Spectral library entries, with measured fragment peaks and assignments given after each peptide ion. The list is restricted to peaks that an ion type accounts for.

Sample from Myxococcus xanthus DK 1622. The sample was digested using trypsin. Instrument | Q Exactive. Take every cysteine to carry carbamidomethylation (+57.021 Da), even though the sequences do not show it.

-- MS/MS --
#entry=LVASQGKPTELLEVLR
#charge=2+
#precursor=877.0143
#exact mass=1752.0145
# MZ,RelativeIntensity (%),annotation
143.119,2,internal-VA-CO
159.077,2,internal-AS
171.113,5,internal-VA
175.119,18,y1
185.165,17,a2
186.124,8,internal-GK
213.160,25,b2
216.098,5,internal-SQ
269.125,5,internal-ASQ-H2O
284.196,11,b3
287.136,3,internal-ASQ
288.204,5,y2
314.183,6,internal-QGK
344.158,7,internal-ASQG
353.221,4,b4-H2O
371.230,2,b4
386.204,2,internal-VASQ
387.274,5,y3
401.218,6,internal-SQGK
499.290,5,b5
516.314,2,y4
556.320,2,b6
599.366,2,y10^2+
629.405,2,y5
683.389,5,y12-NH3^2+
684.411,6,b7
735.419,9,y13^2+
742.488,5,y6
770.937,18,y14^2+
820.478,6,y15^2+
868.011,5,precursor-H2O^2+
868.494,7,precursor-NH3^2+
972.582,2,y8
1069.624,100,y9
1197.726,8,y10
1254.743,28,y11
1382.810,5,y12
1469.849,5,y13
1540.872,5,y14
Chance of being right: 99%

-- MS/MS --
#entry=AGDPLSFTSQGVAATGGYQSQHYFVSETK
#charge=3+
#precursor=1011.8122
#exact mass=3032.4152
# MZ,RelativeIntensity (%),annotation
211.144,78,internal-PL
216.098,21,a3
235.106,14,internal-SF
244.092,51,b3
248.161,72,y2
273.118,8,internal-SQG
280.166,36,internal-PLS-H2O
298.177,69,internal-PLS
299.174,8,internal-GVAA
313.152,8,a4
341.146,61,b4
426.237,30,a5
445.244,16,internal-PLSF
454.231,62,b5
464.236,100,y4
523.251,17,b6-H2O
541.263,62,b6
546.294,8,internal-PLSFT
563.304,40,y5
670.322,30,b7-H2O
688.330,46,b7
710.375,51,y6
771.355,16,b8-H2O
787.370,19,y13^2+
789.380,32,b8
815.877,26,y14^2+
866.405,28,y15^2+
873.429,53,y7
901.921,26,y16^2+
930.779,21,y26^3+
937.439,63,y17^2+
986.969,16,y18^2+
987.453,22,b10-NH3
1006.467,8,y19-H2O^2+
1015.489,64,y19^2+
1071.007,20,y20-NH3^2+
1071.514,31,y20-NH3^2+ M+1
1079.515,17,y20^2+
1114.523,9,y21-NH3^2+
1123.036,45,y21^2+
1138.544,16,y9
1164.545,18,y22-H2O^2+
1173.556,57,y22^2+
1225.581,46,y10
1238.563,8,y23-NH3^2+
1247.095,31,y23^2+
1282.101,9,y24-NH3^2+
1290.617,50,y24^2+
1353.639,31,y11
1516.722,9,y12
1573.744,29,y13
1630.746,63,y14
1731.798,74,y15
1785.833,9,y16-NH3
1802.834,47,y16
1873.872,55,y17
2029.976,9,y19
Chance of being right: 99%

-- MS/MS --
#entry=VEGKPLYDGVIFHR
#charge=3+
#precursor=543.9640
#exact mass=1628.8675
# MZ,RelativeIntensity (%),annotation
120.081,23,immonium F
136.076,32,immonium Y
158.093,5,y1-NH3
175.119,56,y1
201.123,100,a2
229.118,27,b2
297.156,5,internal-EGK-H2O
312.178,16,y2
315.165,7,internal-EGK
374.206,11,internal-PLY
414.233,9,b4
422.228,5,y7^2+
442.221,6,y3-NH3
459.246,47,y3
572.331,41,y4
608.826,19,y10^2+
624.368,5,b6
671.406,8,y5
728.419,54,y6
765.908,5,y13^2+
843.447,53,y7
959.474,7,b9
1006.511,42,y8
1119.597,8,y9
1216.646,29,y10
Chance of being right: 99%

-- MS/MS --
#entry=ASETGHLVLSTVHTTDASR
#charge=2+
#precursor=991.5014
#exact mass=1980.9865
# MZ,RelativeIntensity (%),annotation
175.118,10,y1
333.188,51,y3
448.214,10,y4
555.252,30,a6
565.242,7,b6-H2O
583.249,69,b6
650.311,29,y6
668.337,28,a7
696.330,73,b7
767.407,9,a8
768.904,9,y14^2+
787.370,51,y7
795.401,69,b8
886.440,20,y8
908.482,28,b9
982.488,36,precursor-H2O^2+
987.480,28,y9
1074.514,68,y10
1177.627,11,b12-H2O
1187.605,100,y11
1286.674,83,y12
1332.680,8,b13
1399.762,64,y13
1593.823,8,y15
Chance of being right: 99%

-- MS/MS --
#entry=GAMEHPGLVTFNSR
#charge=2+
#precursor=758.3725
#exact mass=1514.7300
# MZ,RelativeIntensity (%),annotation
110.072,29,immonium H
175.119,7,y1
235.119,6,internal-HP
239.114,2,internal-EH-CO
260.106,6,b3
261.090,3,internal-ME
267.109,7,internal-EH
389.150,2,b4
398.150,2,internal-MEH
495.770,5,y9^2+
498.213,27,a5
523.263,2,y4
526.208,30,b5
555.296,13,y10-H2O^2+
564.301,11,y10^2+
624.310,3,y5
628.822,2,y11^2+
723.373,6,y6
749.365,2,precursor-H2O^2+
893.479,11,y8
990.537,100,y9
1127.594,9,y10
Chance of being right: 99%

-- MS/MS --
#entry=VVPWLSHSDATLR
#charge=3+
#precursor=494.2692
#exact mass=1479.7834
# MZ,RelativeIntensity (%),annotation
110.072,45,immonium H
158.092,7,y1-NH3
159.092,33,immonium W
171.149,100,a2
175.119,63,y1
199.144,28,b2
372.223,7,y3-NH3
391.201,6,y7-H2O^2+
397.223,11,internal-PWL
400.208,20,y7^2+
428.223,29,y11^3+
434.717,8,y8-H2O^2+
443.723,20,y8^2+
460.289,29,y4
500.265,22,y9^2+
575.314,17,y5
584.299,11,y10-H2O^2+
593.305,30,y10^2+
641.828,20,y11^2+
662.347,43,y6
799.401,21,y7
886.436,47,y8
999.520,31,y9
Chance of being right: 99%